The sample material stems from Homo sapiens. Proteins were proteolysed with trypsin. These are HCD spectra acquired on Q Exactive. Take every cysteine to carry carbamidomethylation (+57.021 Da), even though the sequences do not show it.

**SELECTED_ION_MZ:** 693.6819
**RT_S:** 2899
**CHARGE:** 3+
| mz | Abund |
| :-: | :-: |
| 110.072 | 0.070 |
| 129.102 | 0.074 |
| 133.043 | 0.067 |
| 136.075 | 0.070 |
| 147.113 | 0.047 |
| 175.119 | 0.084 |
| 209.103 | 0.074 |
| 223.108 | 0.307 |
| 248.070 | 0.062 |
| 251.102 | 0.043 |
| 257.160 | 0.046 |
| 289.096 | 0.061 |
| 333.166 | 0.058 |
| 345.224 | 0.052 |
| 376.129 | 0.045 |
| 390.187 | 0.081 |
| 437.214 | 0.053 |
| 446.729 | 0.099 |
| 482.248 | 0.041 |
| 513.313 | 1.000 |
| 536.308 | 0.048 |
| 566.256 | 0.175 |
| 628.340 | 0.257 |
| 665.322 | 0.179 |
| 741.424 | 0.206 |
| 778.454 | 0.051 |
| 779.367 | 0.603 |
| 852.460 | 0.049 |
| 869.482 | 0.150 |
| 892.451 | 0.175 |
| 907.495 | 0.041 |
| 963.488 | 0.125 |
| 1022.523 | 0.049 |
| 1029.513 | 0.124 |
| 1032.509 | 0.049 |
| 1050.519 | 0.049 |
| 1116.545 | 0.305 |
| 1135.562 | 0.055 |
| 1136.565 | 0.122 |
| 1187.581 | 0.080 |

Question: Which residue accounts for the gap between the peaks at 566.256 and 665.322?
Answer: Observed 99.066, residue mass 99.068, matched to valine (V).

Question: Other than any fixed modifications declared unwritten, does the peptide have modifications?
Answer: No modification to report.

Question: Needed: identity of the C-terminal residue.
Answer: R, that is, arginine.

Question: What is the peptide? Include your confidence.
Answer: HALDEVNLASCQLDPAGLR
Estimated confidence: high, 99%
Close rivals: nothing close

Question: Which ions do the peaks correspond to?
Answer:
ion	m/z
immonium H	110.072
immonium C(cam)	133.043
y1	175.119
b2	209.103
int. SC	248.070
y5^2+	257.160
int. CQ	289.096
b6^2+	333.166
y3	345.224
int. SCQ	376.129
b7^2+	390.187
b4	437.214
b8^2+	446.729
b9^2+	482.248
y5	513.313
b5	566.256
y6	628.340
b6	665.322
y7	741.424
b7	779.367
y8-17	852.460
y8	869.482
b8	892.451
b9	963.488
a10	1022.523
y9	1029.513
b10-18	1032.509
b10	1050.519
y10	1116.545
y11	1187.581

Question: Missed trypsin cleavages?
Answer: No missed cleavages.